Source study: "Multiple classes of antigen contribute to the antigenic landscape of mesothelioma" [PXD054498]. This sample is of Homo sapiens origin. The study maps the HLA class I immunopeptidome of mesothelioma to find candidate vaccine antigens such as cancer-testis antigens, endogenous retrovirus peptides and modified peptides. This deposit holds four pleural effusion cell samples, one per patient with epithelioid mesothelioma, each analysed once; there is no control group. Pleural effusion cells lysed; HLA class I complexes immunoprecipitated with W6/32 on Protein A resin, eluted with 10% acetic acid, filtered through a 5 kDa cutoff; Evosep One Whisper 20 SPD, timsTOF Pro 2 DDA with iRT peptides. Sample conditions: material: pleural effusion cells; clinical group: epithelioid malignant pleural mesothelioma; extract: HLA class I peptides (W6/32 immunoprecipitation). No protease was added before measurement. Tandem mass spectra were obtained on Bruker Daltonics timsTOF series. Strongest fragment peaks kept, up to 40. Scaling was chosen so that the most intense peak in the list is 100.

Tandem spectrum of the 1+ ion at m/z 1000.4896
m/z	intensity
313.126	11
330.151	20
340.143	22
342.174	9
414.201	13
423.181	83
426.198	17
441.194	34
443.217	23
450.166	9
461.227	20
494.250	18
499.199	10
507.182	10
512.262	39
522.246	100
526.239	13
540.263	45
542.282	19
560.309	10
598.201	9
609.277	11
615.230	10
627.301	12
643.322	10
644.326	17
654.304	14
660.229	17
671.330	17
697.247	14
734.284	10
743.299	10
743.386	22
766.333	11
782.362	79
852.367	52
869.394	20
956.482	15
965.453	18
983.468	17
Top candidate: [Gln->pyro-Glu]-QEVTVNQSL (0.99)
Precursor error: -5.0 ppm
Intensity explained: 63%
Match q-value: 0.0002
What each peak is: {"b5-H2O": 522.246, "b4-H2O": 423.181, "b7": 782.362, "b8-NH3": 852.367, "b5": 540.263, "a5": 512.262, "b4": 441.194, "y4-H2O": 443.217, "y7-NH3": 743.386, "y4": 461.227, "b8": 869.394, "precursor-NH3": 983.468, "y6-NH3": 644.326, "b6": 654.304, "internal-VNQ": 342.174}